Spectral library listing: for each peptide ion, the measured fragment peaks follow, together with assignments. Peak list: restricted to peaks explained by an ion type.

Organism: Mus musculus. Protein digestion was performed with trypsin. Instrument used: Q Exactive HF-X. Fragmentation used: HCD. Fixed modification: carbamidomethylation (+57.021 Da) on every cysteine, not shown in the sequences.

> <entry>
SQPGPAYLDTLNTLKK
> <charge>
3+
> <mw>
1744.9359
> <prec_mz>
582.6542
No.|m/z (Th)|Intensity|label
1|129.102|49|y(1)-H2O+
2|130.086|12|y(1)-NH3+
3|136.076|100|imm(Y)
4|147.113|25|y(1)+
5|199.071|14|b(2)-NH3+
6|216.098|77|b(2)+
7|275.207|12|y(2)+
8|510.955|11|y(14)+++
9|511.287|12|y(14)+++ M+1
10|688.895|34|y(12)++
11|717.405|21|y(13)++
12|765.931|94|y(14)++
13|817.517|13|y(7)+
14|932.542|25|y(8)+
15|1045.627|22|y(9)+
16|1208.687|15|y(10)+
END
ID confidence: secure

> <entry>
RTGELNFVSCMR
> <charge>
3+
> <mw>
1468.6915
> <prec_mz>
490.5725
No.|m/z (Th)|Intensity|label
1|102.056|4|imm(E)
2|104.053|5|imm(M)
3|120.081|90|imm(F)
4|133.043|4|imm(C(cam))
5|175.119|25|y(1)+
6|289.133|5|y(2)-NH3+
7|306.159|6|y(2)+
8|409.711|6|b(7)++
9|444.221|32|b(4)+
10|466.190|10|y(3)+
11|553.224|100|y(4)+
12|557.305|18|b(5)+
13|643.350|7|a(6)+
14|652.290|31|y(5)+
15|654.324|9|b(6)-NH3+
16|671.348|54|b(6)+
17|790.422|16|a(7)+
18|799.357|11|y(6)+
19|801.391|6|b(7)-NH3+
20|818.416|23|b(7)+
END
ID confidence: secure

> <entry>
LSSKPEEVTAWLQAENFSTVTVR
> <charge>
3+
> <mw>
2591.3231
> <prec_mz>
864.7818
No.|m/z (Th)|Intensity|label
1|101.071|10|imm(Q)
2|102.056|8|imm(E)
3|120.081|45|imm(F)
4|159.092|65|imm(W)
5|175.119|27|y(1)+
6|201.125|7|b(2)+
7|242.151|13|internal LQ
8|274.189|8|y(2)+
9|375.237|28|y(3)+
10|474.307|6|y(4)+
11|575.353|8|y(5)+
12|605.819|46|b(11)-H2O++
13|614.820|10|b(11)++
14|617.315|11|y(11)-H2O++
15|662.380|32|y(6)+
16|671.360|9|b(12)++
17|770.901|8|b(14)++
18|771.391|10|b(7)+
19|809.450|19|y(7)+
20|870.457|7|b(8)+
21|923.498|26|y(8)+
22|971.499|6|b(9)+
23|1024.514|7|b(10)-H2O+
24|1042.551|35|b(10)+
25|1052.530|33|y(9)+
26|1123.574|47|y(10)+
27|1210.633|100|b(11)-H2O+
28|1228.629|17|b(11)+
29|1251.618|41|y(11)+
30|1341.707|9|b(12)+
31|1364.724|10|y(12)+
END
ID confidence: secure